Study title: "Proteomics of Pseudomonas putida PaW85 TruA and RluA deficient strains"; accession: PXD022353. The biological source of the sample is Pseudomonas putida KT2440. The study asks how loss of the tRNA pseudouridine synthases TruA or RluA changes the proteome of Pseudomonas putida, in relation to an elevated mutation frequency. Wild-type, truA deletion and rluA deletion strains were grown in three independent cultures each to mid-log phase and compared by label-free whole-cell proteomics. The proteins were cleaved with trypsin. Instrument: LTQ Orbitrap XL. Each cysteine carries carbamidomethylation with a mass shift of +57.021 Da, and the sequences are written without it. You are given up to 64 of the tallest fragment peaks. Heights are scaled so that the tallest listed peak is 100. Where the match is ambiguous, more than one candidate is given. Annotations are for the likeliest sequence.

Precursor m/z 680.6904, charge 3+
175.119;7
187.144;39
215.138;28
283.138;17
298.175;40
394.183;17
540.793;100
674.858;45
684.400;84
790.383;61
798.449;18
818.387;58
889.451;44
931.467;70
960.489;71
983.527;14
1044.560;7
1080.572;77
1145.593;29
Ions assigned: y1 +R 175.119 | y6 684.400 | y7 +N 798.449 | y9 +GQ 983.527 | y10 +P 1080.572 | y10^2 540.793 | b4 394.183 | b8 790.383 | b9 +V 889.451 | b10 +A 960.489 | internal PGQ 283.138
Peptide call: NAAHPEVAVAPGQNPGELLR (probable)
Mods: none
Error: -2.7 ppm
Share of listed intensity explained: 62%
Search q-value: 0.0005
Source protein: Transcriptional regulator, Cro/CI family (PP_0852, Q88PJ8)
Residues: 2-21
Neutral mass: 2039.049 Da
Order not fixed by the main ion series: N1-H4, P5-A8, G12-Q13, P15-L19